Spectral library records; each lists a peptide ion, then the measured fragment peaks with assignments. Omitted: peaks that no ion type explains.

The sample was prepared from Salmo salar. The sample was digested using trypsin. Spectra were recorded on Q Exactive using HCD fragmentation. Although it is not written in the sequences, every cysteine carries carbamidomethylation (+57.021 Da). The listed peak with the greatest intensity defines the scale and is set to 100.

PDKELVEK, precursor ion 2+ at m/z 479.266
[102.055, 11%] immonium E
[129.102, 100%] y1-H2O
[130.086, 33%] y1-NH3
[147.113, 46%] y1
[185.091, 19%] a2
[213.087, 23%] b2
[258.145, 28%] y2-H2O
[276.155, 16%] y2
[375.224, 9%] y3
[452.213, 9%] b4-H2O
[488.306, 11%] y4
[617.347, 12%] y5
[745.444, 16%] y6
[860.475, 25%] y7
Match confidence: 0.99

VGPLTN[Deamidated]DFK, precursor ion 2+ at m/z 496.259
[120.081, 7%] immonium F
[127.087, 25%] internal GP-CO
[129.102, 47%] a2
[130.086, 15%] y1-NH3
[147.113, 43%] y1
[155.082, 40%] internal GP
[157.097, 16%] b2
[183.149, 84%] internal PL-CO
[197.128, 22%] internal LT-H2O
[211.144, 33%] internal PL
[215.139, 50%] internal LT
[268.165, 9%] internal GPL
[276.171, 13%] y2-H2O
[294.181, 100%] y2
[312.191, 7%] internal PLT
[332.107, 15%] internal TN[Deamidated]D
[409.207, 32%] y3
[418.215, 35%] y7^2+
[437.718, 9%] y8-H2O^2+
[524.236, 35%] y4
[542.244, 12%] internal PLTN[Deamidated]D
[607.272, 8%] y5-H2O
[625.283, 69%] y5
[720.358, 7%] y6-H2O
[738.371, 29%] y6
[835.417, 16%] y7
[892.446, 20%] y8
Match confidence: 0.99